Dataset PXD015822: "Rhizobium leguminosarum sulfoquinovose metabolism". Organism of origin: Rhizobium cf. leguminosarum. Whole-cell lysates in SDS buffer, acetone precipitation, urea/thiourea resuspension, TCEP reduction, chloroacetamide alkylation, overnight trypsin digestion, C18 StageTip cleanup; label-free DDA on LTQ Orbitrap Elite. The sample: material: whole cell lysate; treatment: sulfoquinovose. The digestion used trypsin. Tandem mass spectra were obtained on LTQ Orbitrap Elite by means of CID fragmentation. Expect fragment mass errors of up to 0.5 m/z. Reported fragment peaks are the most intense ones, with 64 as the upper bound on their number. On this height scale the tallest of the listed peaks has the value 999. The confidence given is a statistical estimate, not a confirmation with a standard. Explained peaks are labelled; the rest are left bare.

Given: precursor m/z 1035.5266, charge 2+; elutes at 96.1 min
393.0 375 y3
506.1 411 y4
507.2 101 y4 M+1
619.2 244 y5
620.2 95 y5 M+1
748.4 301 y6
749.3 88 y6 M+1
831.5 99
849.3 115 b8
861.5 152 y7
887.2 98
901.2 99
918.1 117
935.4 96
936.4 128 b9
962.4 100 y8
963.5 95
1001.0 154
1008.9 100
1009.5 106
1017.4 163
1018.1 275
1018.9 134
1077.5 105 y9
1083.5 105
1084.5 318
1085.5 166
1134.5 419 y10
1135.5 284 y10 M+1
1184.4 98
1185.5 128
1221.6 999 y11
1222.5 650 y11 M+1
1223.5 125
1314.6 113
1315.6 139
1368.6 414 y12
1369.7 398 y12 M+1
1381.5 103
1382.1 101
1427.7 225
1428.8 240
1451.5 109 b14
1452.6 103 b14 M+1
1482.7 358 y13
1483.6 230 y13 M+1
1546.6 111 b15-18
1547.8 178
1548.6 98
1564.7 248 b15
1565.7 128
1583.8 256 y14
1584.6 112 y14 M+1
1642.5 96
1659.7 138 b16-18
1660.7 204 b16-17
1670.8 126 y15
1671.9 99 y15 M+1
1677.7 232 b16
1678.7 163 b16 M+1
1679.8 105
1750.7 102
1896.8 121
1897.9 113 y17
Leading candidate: ATINSTNFSGDTLEIIAFR
Confidence: firm
Formula: C91H144N24O31
Calculated mass: 2069.0429 Da
Explained intensity: 65%
Bond coverage: 14 of 18